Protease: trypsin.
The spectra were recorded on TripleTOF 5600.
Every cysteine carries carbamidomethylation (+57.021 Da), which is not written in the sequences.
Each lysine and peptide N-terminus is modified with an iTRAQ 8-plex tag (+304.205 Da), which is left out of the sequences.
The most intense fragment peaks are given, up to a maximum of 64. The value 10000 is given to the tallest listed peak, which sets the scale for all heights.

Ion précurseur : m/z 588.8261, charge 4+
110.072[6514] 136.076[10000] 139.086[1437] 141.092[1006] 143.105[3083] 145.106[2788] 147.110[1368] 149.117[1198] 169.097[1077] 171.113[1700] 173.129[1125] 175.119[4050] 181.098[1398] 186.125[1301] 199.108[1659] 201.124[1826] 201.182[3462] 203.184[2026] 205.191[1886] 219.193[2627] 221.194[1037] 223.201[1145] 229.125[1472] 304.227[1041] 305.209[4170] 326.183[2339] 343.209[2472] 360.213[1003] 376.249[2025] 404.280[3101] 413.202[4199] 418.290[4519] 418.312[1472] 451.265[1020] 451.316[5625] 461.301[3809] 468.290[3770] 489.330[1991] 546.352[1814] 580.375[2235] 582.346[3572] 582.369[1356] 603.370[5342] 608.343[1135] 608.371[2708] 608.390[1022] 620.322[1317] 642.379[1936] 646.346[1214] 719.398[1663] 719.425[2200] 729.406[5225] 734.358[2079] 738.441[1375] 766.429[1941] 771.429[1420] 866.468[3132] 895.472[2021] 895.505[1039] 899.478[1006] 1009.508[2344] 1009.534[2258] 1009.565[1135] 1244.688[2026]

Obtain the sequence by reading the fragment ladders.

Charge 4+ and m/z 588.8261 put the neutral mass of the precursor at 2351.275 Da.

y series, read from the C-terminus, beginning at water plus a proton (19.018):
y1 451.316: +432.298 = K(+304.21)
y2 582.369: +131.053 = M
y3 719.425: +137.056 = H
y 1244.688: +525.263 = unidentified residues
Mass difference, last y ion to MH+: 1107.59 = unidentified residues

b ladder as read from the N-terminus, with a proton (1.007) as the base:
b1 418.290: +417.283 = L/I with the terminal +304.21
b2 489.330: +71.040 = A
b3 546.352: +57.022 = G
b4 603.370: +57.018 = G
b5 766.429: +163.059 = Y
b6 895.472: +129.043 = E
b7 1009.534: +114.062 = N

Given the precursor mass, the b ion at 1009.534 and the y ion at 1244.688 break bonds that are 99.07 apart: V

Combined: LAGGYENV<gap 525.263>HMK. These steps give only the mass of each gap. Leu and Ile weigh the same, so both are written L.

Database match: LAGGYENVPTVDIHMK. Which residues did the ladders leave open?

525.263 Da is PTVDI, whose residues add up to 525.280.
The whole peptide comes to 2351.277 Da, against 2351.275 measured.

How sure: high
Fragment matches:
110.072: imm(H)
136.076: imm(Y)
305.209: whole tag
360.213: y(3)²⁺
413.202: internal PTVD
418.290: b(1)
451.316: y(1)
489.330: b(2)
546.352: b(3)
582.369: y(2)
603.370: b(4)
719.425: y(3)
729.406: y(10)²⁺
738.441: a(5)
766.429: b(5)
866.468: y(12)-H2O²⁺
895.472: b(6)
1009.534: b(7)
1244.688: y(8)